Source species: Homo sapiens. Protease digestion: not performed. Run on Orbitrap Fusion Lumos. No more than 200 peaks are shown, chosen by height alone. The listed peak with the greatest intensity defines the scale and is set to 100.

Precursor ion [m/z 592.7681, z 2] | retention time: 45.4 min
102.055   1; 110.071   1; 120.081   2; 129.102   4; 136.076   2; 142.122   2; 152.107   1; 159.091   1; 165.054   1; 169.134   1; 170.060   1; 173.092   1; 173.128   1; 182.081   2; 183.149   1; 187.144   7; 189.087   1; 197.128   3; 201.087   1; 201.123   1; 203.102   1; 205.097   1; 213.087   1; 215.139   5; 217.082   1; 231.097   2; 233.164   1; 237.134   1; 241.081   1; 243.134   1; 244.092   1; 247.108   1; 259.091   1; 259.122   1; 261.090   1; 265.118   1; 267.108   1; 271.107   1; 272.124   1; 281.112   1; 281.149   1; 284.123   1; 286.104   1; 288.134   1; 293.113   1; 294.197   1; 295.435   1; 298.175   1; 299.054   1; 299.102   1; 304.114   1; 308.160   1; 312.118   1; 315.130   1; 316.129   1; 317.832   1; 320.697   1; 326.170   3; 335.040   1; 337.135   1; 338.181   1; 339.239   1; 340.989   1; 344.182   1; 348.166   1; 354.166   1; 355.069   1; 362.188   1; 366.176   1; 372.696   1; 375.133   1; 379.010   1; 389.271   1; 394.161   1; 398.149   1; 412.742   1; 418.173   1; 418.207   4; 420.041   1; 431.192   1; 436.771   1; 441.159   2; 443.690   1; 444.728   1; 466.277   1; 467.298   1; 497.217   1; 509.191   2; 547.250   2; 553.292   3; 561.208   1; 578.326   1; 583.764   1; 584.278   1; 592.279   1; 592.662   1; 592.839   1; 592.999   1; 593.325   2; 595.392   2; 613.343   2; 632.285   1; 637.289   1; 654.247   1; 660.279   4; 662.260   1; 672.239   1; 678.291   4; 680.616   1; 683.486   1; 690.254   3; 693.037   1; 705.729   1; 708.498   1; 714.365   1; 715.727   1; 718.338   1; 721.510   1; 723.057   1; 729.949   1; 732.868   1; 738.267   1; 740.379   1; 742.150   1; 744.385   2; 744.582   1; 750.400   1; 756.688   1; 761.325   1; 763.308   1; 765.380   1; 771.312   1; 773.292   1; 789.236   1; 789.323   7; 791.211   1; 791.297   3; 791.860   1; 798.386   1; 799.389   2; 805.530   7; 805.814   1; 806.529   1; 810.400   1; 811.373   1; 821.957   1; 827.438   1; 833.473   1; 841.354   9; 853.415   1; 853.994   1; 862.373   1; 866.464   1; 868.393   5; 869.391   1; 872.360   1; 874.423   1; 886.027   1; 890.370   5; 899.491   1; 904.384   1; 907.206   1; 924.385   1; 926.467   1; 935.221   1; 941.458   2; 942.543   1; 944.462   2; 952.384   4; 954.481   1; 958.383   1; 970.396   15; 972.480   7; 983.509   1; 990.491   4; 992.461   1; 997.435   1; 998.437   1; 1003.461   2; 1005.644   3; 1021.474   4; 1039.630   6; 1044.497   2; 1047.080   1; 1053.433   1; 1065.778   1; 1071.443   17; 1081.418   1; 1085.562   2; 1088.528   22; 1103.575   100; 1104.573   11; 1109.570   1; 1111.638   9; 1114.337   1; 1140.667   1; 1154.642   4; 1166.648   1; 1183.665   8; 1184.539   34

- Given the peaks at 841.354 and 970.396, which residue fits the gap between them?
  Here the gap is 129.042, a match for glutamate (E) with its residue mass of 129.043.

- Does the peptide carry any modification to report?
  No, nothing to report.

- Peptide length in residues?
  Peptide length = 9 residues.

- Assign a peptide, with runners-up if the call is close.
  ITEYMEHVY
ID confidence: secure

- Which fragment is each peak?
  102.055,E immonium
110.071,H immonium
136.076,Y immonium
182.081,y1
187.144,a2
197.128,b2-18
215.139,b2
281.149,y2
326.170,b3-18
344.182,b3
348.166,internal EHV-18
366.176,internal EHV
394.161,internal TEY
398.149,internal MEH
418.207,y3
443.690,b7-18^2
497.217,internal MEHV
547.250,y4
561.208,internal YMEH
583.764,precursor-18^2
660.279,y5-18
678.291,y5
841.354,y6
904.384,b7
952.384,y7-18
970.396,y7
1003.461,b8
1053.433,y8-18
1071.443,y8

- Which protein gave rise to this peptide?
  Oxysterol-binding protein-related protein 2 (OSBPL2, Q9H1P3), residues 107 to 115.

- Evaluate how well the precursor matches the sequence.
  Computed m/z 592.7683, giving -0.3 ppm error.